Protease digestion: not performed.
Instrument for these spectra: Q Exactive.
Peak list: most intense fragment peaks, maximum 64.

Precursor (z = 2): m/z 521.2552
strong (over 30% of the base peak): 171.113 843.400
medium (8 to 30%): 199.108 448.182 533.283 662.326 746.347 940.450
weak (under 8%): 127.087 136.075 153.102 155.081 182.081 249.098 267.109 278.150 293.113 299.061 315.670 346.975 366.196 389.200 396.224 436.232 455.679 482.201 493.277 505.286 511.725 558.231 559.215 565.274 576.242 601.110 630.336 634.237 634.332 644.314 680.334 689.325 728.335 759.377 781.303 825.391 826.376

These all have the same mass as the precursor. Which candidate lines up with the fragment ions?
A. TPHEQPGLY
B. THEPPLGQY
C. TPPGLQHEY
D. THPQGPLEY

It's C: TPPGLQHEY. Matched ions (b and y): 4 for A, 2 for B, 9 for C and 3 for D.

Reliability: 0.99
Labelled peaks: {"127.087": "internal PG-CO", "136.075": "Y immonium", "155.081": "internal PG", "171.113": "a2", "182.081": "y1", "199.108": "b2", "249.098": "internal HE-H2O", "267.109": "internal HE", "278.150": "b3-H2O", "293.113": "y2-H2O", "366.196": "b7++", "396.224": "internal PGLQ", "436.232": "internal GLQH", "448.182": "y3", "493.277": "internal PPGLQ", "533.283": "internal PGLQH", "558.231": "y4-H2O", "559.215": "y4-NH3", "576.242": "y4", "630.336": "internal PPGLQH", "662.326": "internal PGLQHE", "689.325": "y5", "728.335": "y6-H2O", "746.347": "y6", "825.391": "y7-H2O", "826.376": "y7-NH3", "843.400": "y7", "940.450": "y8"}